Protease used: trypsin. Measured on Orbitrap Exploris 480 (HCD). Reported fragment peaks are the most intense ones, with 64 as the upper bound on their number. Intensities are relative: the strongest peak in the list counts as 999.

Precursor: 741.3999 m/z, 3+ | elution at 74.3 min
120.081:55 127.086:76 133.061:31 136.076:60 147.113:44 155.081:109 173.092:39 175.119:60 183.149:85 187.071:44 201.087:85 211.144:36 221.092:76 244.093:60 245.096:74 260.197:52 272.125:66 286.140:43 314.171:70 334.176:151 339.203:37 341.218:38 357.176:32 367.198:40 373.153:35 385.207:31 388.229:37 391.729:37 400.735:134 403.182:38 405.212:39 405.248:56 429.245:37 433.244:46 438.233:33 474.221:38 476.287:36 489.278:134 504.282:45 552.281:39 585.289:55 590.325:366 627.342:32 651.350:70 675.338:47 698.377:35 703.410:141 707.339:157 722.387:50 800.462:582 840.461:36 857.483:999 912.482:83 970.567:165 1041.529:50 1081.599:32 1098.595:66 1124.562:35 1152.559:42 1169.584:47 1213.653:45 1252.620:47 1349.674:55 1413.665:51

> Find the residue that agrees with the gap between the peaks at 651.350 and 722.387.
Gap of 71.037 observed, consistent with residue mass 71.037 for alanine (A).

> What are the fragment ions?
* 175.119 = y1+ +R
* 388.229 = y3+ +NV
* 489.278 = y4+ +T
* 590.325 = y5+ +T
* 703.410 = y6+ +L
* 800.462 = y7+ +P
* 400.735 = y7++
* 857.483 = y8+ +G
* 429.245 = y8++
* 970.567 = y9+ +I
* 1213.653 = y11+ +DQ
* 221.092 = b2+ +YG
* 334.176 = b3+ +L
* 433.244 = b4+ +V
* 504.282 = b5+ +A
* 651.350 = b6+ +F
* 722.387 = b7+ +A
* 1124.562 = b11+
* 1252.620 = b12+ +Q
* 391.729 = y7-H2O++
* 840.461 = y8-NH3+
* 1081.599 = y10-NH3+
* 698.377 = y13-H2O++
* 405.248 = a4+
* 476.287 = a5+
* 127.086 = int. GP-CO
* 155.081 = int. GP
* 183.149 = int. PL-CO
* 211.144 = int. PL
* 244.093 = int. DQ
* 341.218 = int. GLVA
* 357.176 = int. LDQ
* 403.182 = int. SSLD
* 120.081 = immonium F
* 136.076 = immonium Y

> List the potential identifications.
YGLVAFASSLDQIGPLTTNVR
Probability: 99%
Another precursor seems to contribute: EAALAELLPM[Oxidation]QEGDFYGILK [z=3] - y1+ 147.113, b2+ 201.087, y2+ 260.197, b3+ 272.125, b4+ 385.207, b6+ 585.289, y8+ 912.482, y9+ 1041.529, y10+ 1169.584, y12+ 1413.665